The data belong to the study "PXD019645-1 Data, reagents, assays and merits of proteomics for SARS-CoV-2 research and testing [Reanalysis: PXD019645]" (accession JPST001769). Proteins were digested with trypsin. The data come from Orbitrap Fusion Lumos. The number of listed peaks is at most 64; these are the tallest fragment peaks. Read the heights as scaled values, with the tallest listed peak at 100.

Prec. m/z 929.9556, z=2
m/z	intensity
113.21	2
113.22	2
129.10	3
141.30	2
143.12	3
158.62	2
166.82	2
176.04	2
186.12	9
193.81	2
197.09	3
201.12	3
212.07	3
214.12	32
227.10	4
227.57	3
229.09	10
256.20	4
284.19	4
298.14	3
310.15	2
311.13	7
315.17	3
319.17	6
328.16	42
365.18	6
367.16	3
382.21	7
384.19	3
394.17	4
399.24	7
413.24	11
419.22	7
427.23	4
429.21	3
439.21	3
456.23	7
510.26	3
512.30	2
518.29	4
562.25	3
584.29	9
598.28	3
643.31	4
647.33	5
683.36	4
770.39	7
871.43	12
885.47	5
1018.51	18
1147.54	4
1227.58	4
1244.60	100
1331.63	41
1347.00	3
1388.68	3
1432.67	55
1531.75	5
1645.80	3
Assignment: VNNVTSPEFTSVQHGSR
Confidence: high, 99%
Runners-up: none close
Chemical formula: C78H123N25O28; Mass error: -0.2 ppm; Backbone bonds with an ion: 13 of 16; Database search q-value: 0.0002; Precursor neutral mass: 1857.897 Da
Fragment ions: 186.12: a2 | 197.09: b2-NH3 | 201.12: int. VT | 214.12: b2 | 227.10: int. PE | 229.09: int. NN | 310.15: b3-H2O | 311.13: b3-NH3 | 315.17: int. NVT | 319.17: y3 | 328.16: b3 | 399.24: a4 | 427.23: b4 | 429.21: int. NNVT | 439.21: y4-NH3 | 456.23: y4 | 510.26: b5-H2O | 562.25: int. PEFTS | 584.29: y5 | 598.28: b6-NH3 | 683.36: y6 | 770.39: y7 | 871.43: y8 | 1018.51: y9 | 1147.54: y10 | 1227.58: y11-NH3 | 1244.60: y11 | 1331.63: y12 | 1432.67: y13 | 1531.75: y14 | 1645.80: y15